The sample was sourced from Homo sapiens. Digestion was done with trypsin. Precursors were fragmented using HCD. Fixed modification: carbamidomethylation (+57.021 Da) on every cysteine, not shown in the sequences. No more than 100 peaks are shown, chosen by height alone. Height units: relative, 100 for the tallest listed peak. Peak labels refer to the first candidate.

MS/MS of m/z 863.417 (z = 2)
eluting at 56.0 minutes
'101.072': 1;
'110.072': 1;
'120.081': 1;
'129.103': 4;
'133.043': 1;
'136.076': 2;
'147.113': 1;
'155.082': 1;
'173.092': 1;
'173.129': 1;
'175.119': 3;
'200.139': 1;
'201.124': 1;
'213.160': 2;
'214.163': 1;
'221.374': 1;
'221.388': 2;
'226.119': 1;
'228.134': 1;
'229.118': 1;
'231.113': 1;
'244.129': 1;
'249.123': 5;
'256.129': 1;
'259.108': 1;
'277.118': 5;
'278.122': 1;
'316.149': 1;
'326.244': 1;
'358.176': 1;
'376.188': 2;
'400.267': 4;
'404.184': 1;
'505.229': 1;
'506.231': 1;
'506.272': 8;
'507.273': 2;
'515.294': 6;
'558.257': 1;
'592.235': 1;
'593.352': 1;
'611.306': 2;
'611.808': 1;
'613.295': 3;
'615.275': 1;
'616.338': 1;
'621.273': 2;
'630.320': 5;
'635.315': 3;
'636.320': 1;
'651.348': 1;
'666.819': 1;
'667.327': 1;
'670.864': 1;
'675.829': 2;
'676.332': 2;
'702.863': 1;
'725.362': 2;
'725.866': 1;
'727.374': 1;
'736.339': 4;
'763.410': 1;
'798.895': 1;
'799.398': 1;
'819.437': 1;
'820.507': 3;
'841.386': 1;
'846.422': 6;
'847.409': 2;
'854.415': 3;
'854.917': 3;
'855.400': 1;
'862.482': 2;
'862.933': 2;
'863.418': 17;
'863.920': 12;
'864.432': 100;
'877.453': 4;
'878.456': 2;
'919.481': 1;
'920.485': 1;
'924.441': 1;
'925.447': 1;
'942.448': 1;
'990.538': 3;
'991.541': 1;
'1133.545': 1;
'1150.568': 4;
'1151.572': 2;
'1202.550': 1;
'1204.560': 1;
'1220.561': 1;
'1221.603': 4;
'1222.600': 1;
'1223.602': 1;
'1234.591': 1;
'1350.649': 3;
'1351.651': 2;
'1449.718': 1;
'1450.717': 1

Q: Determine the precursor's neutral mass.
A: 1724.819 Da, the result of (m/z minus 1.00728) times 2.

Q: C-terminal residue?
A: Arginine (R).

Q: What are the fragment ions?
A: y(1) at 175.119, y(4) at 506.272, y(5) at 635.315, y(6) at 763.410, y(7) at 877.453, y(8) at 990.538, y(9) at 1150.568, y(10) at 1221.603, y(10)^2+ at 611.306, y(11) at 1350.649, y(11)^2+ at 675.829, y(12) at 1449.718, y(12)^2+ at 725.362, y(13)^2+ at 798.895, b(2) at 277.118, b(3) at 376.188, b(4) at 505.229, b(10) at 1220.561, y(9)-17 at 1133.545, y(11)-18^2+ at 666.819, b(2)-18 at 259.108, b(3)-18 at 358.176, b(5)-18 at 558.257, b(10)-18 at 1202.550, a(2) at 249.123, precursor-18^2+ at 854.415, precursor^2+ at 863.418, internal-LN-28 at 200.139, internal-VE-28 at 201.124, internal-LN at 228.134, internal-VE at 229.118, imm. F at 120.081, imm. C(cam) at 133.043, b(2) isotope at 278.122, b(4) isotope at 506.231, y(4) isotope at 507.273, y(10)^2+ isotope at 611.808, y(5) isotope at 636.320, y(11)-18^2+ isotope at 667.327, y(11)^2+ isotope at 676.332, y(12)^2+ isotope at 725.866, y(13)^2+ isotope at 799.398, precursor-18^2+ isotope at 854.917, precursor^2+ isotope at 863.920, y(7) isotope at 878.456, y(8) isotope at 991.541, y(9) isotope at 1151.572, y(10) isotope at 1222.600, y(10) 2nd isotope at 1223.602, y(11) isotope at 1351.651, y(12) isotope at 1450.717

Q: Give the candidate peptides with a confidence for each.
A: {"EFVEACLNKEPSFR": 0.99}

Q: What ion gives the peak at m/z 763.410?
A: The signal at m/z 763.410 is annotated y(6): the last 6 residues (KEPSFR), charge 1+.